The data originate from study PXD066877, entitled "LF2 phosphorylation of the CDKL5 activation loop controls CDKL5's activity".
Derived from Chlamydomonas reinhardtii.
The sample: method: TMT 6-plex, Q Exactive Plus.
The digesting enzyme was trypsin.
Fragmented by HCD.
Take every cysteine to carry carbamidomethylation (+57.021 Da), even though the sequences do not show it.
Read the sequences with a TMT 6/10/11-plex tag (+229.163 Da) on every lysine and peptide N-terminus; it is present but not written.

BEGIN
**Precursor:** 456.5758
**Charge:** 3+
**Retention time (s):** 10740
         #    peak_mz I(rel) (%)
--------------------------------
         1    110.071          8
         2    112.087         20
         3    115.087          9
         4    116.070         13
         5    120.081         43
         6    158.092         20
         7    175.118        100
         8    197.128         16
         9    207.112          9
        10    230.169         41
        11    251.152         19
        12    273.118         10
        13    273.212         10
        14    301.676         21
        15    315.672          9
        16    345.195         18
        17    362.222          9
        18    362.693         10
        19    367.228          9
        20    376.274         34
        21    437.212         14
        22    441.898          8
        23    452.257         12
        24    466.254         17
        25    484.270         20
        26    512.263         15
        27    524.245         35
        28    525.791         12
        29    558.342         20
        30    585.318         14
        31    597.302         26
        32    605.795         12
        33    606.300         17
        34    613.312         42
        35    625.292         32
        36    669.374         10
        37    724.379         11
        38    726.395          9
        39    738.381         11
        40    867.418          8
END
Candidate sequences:
1. DRELTSFDR - 99%
Modified residues: only the fixed ones; Calculated monoisotopic mass: 1366.7044 Da; Share of listed intensity explained: 66%; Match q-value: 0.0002; Protein match: Flagellar associated protein (CHLRE_16g654150v5, A0A2K3CT22); Position in protein: 162-170; Protein's organism: Chlamydomonas reinhardtii; Order taken from the database: F7-D8
Peak assignments:
- R-NH3 immonium, 112.087
- F immonium, 120.081
- y1-NH3, 158.092
- y1, 175.118
- tag ion, 230.169
- b2²⁺, 251.152
- y2-NH3, 273.118
- b3²⁺, 315.672
- b1, 345.195
- y3, 437.212
- b6²⁺, 466.254
- b2-NH3, 484.270
- y8²⁺, 512.263
- y4, 524.245
- b8²⁺, 597.302
- b3-NH3, 613.312
- y5, 625.292
- b4-NH3, 726.395
- y6, 738.381
- y7, 867.418